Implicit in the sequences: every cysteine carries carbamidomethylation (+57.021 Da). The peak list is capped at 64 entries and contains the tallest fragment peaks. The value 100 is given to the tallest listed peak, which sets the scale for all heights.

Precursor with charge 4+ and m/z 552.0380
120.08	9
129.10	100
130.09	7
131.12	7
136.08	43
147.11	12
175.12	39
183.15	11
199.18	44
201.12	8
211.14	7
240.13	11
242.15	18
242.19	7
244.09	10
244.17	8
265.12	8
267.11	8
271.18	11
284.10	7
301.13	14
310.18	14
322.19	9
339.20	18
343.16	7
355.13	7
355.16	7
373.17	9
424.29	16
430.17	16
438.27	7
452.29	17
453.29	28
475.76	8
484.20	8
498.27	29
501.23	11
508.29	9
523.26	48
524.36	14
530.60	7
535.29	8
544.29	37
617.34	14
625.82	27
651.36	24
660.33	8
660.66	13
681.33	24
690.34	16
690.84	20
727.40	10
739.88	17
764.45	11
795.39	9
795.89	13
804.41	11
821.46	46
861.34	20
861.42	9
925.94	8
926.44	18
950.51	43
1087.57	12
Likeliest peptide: LIKEDQVEYHEGLKSNFR
How sure: 0.99
Runners-up: none
Mods: none; Error: +0.1 ppm; Matched intensity: 58%; Protein match: Dedicator of cytokinesis protein 11 (DOCK11, Q5JSL3); Species: Homo sapiens
Interpreted peaks: 523.26 [y4]; 821.46 [y7]; 199.18 [a2]; 136.08 [imm Y]; 950.51 [y8]; 175.12 [y1]; 544.29 [y9++]; 625.82 [y10++]; 651.36 [y5]; 681.33 [y11-H2O++]; 690.84 [y11++ M+1]; 739.88 [y12++]; 430.17 [internal EYH]; 690.34 [y11++]; 301.13 [internal YH]; 660.66 [y16+++ M+1]; 795.89 [y13-NH3++ M+1]; 1087.57 [y9]; 764.45 [y6]; 501.23 [internal KEDQ]; 244.09 [internal DQ]; 727.40 [b6]; 861.42 [y14++]; 795.39 [y13-NH3++]; 322.19 [y2]; 120.08 [imm F]; 373.17 [internal KED]; 925.94 [y15++]; 660.33 [y16+++]; 475.76 [y8++]; 267.11 [internal HE]; 343.16 [internal DQV]; 242.19 [internal IK]; 355.16 [internal KED-H2O]

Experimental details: Origin (species): Homo sapiens. The sample: clinical group: histologically normal; time: fetal; material: ovary; extract: basic reversed-phase peptide fractionation; method: basic reversed-phase fractionation, LTQ Orbitrap Elite; fraction: 08. Proteins were proteolysed with trypsin. Which fragmentation method? HCD.